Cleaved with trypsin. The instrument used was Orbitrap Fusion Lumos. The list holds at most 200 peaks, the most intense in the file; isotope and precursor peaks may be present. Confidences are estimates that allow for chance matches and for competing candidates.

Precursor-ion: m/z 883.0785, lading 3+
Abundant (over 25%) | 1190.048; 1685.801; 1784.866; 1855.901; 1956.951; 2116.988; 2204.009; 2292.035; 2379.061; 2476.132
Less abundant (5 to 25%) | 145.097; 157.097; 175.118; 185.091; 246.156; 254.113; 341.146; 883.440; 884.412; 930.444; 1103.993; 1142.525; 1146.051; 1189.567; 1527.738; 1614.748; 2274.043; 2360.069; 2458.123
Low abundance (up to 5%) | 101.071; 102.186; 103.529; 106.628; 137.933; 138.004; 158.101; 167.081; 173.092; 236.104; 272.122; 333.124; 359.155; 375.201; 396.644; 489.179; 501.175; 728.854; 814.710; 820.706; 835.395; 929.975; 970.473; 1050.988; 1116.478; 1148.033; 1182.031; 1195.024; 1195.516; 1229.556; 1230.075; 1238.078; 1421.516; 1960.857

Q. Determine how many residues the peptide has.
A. Residue count: 26.

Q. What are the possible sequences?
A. TAPSSSC[+57.0215]TAVASAASRPDSTHMVEAR, confident, 99%

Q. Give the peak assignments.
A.
ion	m/z
a2	145.097
int PS-28	157.097
int PS-28 iso1	158.101
int PS-18	167.081
b2	173.092
y1	175.118
int PS	185.091
y2	246.156
int PSS-18	254.113
int PSS	272.122
int C[+57.0215]TA	333.124
int PSSS	359.155
y3	375.201
y13(2+)	728.854
y8	930.444
y19-17(2+)	970.473
y10	1142.525
y24-17(2+)	1229.556
y24(2+)	1238.078
y14	1527.738
y15	1614.748
y16	1685.801
y17	1784.866
y18	1855.901
y19	1956.951
y20	2116.988
y21	2204.009
y22-17	2274.043
y23-18	2360.069
y24-17	2458.123

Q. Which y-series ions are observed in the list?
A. y1, y2, y3, y8, y10, y13, y14, y15, y16, y17, y18, y19, y20, y21 and y24.

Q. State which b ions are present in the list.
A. b2.

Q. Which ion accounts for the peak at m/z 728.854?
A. m/z: 728.854 | Ion: y13(2+) | Description: the last 13 residues (ASRPDSTHMVEAR), charge 2+